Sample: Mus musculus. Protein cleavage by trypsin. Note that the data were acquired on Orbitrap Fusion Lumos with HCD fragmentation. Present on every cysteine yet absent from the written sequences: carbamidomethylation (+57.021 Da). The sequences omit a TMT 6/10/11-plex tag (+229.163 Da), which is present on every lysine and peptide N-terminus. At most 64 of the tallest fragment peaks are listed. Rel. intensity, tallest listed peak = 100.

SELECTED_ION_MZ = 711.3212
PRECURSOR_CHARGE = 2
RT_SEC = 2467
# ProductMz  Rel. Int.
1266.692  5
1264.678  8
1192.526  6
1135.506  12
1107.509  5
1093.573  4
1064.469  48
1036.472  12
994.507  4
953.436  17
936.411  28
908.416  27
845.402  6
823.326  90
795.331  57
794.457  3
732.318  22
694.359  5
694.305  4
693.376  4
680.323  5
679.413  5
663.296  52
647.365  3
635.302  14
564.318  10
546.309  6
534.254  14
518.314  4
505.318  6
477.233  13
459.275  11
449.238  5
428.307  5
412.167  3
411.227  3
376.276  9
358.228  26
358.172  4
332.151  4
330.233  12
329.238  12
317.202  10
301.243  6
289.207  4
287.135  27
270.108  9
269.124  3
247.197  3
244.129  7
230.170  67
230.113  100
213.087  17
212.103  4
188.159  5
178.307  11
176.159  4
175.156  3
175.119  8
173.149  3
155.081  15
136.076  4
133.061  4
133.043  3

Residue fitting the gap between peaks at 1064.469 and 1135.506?
That is a gap of 71.037, so it matches alanine (A) (residue mass 71.037).

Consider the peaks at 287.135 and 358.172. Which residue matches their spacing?
Gap: 71.037 | Match: alanine (A) | Residue mass: 71.037

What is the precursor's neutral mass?
1420.628 Da, where the mass equals 2 times (m/z − 1.00728).

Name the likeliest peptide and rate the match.
SCGECIQAGPN
Certainty: 0.99

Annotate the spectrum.
C(cam) immonium at 133.04; y1+ at 133.06; int. GP at 155.08; y2-H2O+ at 212.10; y2-NH3+ at 213.09; y2+ at 230.11; whole tag at 230.17; y3-H2O+ at 269.12; y3-NH3+ at 270.11; y3+ at 287.14; a1+ at 289.21; b1+ at 317.20; y4+ at 358.17; a2+ at 449.24; b2+ at 477.23; b3+ at 534.25; a4+ at 635.30; b4+ at 663.30; a5+ at 795.33; b5+ at 823.33; a6+ at 908.42; b6+ at 936.41; a7+ at 1036.47; b7+ at 1064.47; a8+ at 1107.51; b8+ at 1135.51; b9+ at 1192.53